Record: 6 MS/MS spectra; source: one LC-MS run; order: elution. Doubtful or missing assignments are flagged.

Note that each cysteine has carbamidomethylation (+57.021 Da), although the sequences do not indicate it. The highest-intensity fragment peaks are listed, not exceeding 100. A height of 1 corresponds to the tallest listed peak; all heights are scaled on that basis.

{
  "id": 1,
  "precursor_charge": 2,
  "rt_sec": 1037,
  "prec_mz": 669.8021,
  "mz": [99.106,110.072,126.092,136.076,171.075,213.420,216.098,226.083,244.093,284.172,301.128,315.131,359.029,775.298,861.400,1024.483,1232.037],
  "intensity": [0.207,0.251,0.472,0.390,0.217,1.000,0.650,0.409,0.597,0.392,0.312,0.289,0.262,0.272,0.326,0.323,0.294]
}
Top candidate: NEAYK(ac)EDYHK - 75% or something unlisted - 25%
Peak identities: 216.098 a(2)+, 244.093 b(2)+, 126.092 immonium K(ac)-NH3, 226.083 b(2)-H2O+, 284.172 y(2)+, 136.076 immonium Y, 861.400 y(6)+, 1024.483 y(7)+, 301.128 internal-YH, 315.131 b(3)+, 110.072 immonium H

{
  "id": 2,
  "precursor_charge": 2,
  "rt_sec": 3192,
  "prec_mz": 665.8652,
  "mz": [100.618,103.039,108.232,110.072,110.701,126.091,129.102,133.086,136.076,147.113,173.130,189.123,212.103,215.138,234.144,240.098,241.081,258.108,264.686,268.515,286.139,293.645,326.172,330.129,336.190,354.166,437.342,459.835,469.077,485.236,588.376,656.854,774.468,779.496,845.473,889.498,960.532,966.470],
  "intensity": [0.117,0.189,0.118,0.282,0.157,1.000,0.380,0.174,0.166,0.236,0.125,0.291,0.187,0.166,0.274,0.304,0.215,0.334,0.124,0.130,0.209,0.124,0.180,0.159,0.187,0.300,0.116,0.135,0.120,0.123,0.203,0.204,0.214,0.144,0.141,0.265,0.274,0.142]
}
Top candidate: QEIADSVK(ac)ALSK - 99%
Mods: acetylation on K8 | Explained intensity: 53% | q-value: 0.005 | Source protein: Pyruvate dehydrogenase protein X component, mitochondrial (PDHX, O00330) | Protein positions: 387-398
Peak identities: 126.091 immonium K(ac)-NH3, 129.102 y(1)-H2O+, 258.108 b(2)+, 240.098 b(2)-H2O+, 354.166 b(3)-NH3+, 234.144 y(2)+, 960.532 y(9)+, 889.498 y(8)+, 147.113 y(1)+, 241.081 b(2)-NH3+, 774.468 y(7)+, 656.854 parent-H2O++, 588.376 y(5)+, 966.470 b(9)-H2O+

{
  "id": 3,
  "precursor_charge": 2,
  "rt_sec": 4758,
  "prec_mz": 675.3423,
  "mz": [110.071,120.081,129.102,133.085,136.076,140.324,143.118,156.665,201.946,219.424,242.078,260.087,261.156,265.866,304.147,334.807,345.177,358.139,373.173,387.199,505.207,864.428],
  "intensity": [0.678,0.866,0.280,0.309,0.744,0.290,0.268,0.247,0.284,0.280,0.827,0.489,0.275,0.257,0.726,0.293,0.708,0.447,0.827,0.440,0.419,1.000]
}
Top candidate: DSGIIPMEFVNK - 90%
Mods: none | Explained intensity: 48% | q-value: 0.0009 | Source protein: ATP-citrate synthase (ACLY, P53396) | Protein positions: 951-962
Peak identities: 864.428 y(7)+, 120.081 immonium F, 373.173 b(4)+, 242.078 b(3)-H2O+, 345.177 a(4)+, 260.087 b(3)+, 129.102 y(1)-H2O+, 261.156 y(2)+

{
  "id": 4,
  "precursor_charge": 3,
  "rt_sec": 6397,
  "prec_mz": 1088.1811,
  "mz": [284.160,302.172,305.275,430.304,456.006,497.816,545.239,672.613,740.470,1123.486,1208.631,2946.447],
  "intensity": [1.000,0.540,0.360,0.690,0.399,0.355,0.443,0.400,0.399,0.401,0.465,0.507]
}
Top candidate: STLIDTLFNTN(deam)FEDYESSHFCPNVK(ac)LK - 30% or STLIDTLFN(deam)TNFEDYESSHFCPNVK(ac)LK - 30% or something unlisted - 40%
Peak identities (best match): 284.160 b(3)-H2O+, 430.304 y(3)+, 302.172 b(3)+, 740.470 y(6)+

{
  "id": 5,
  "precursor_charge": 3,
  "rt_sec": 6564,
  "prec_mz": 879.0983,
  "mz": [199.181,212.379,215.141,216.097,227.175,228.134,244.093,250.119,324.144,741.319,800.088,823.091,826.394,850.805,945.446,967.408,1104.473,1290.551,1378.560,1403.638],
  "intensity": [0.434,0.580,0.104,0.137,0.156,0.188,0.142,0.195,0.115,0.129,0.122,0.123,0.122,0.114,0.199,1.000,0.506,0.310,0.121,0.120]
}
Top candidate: ILENYISALNTLWHPECFVCR - 90%
Mods: only the fixed ones | Explained intensity: 72% | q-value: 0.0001 | Source protein: Paxillin (PXN, P49023) | Protein positions: 483-503
Peak identities: 967.408 y(7)+, 1104.473 y(8)+, 199.181 a(2)+, 1290.551 y(9)+, 945.446 y(15)++, 228.134 internal-LN, 227.175 b(2)+, 244.093 internal-EN, 216.097 internal-NT, 741.319 y(5)+, 1403.638 y(10)+, 324.144 internal-WH, 215.141 internal-TL

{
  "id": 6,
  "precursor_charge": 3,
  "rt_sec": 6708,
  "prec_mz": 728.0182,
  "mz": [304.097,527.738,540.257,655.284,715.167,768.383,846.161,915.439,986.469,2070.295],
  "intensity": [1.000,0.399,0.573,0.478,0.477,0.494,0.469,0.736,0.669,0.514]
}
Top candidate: DPNHSGLVTFQAFIDFMSR - 90%
Mods: none | Explained intensity: 51% | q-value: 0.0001 | Source protein: Alpha-actinin-4 (ACTN4, O43707) | Protein positions: 819-837
Peak identities: 915.439 y(7)+, 986.469 y(8)+, 540.257 y(4)+, 768.383 y(6)+, 655.284 y(5)+

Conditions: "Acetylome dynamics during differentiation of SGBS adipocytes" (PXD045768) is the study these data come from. The analysed material came from Homo sapiens. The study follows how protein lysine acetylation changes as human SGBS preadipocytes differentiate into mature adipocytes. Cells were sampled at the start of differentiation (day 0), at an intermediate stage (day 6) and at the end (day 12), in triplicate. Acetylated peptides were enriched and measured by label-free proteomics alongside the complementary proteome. Conditions of this sample: strain: SGBS; material: differentiating adipocytes (cells); treatment: adipogenic differentiation; extract: acetyl-lysine immunoaffinity enriched peptides. Proteins were digested with trypsin. Source instrument: Q Exactive HF.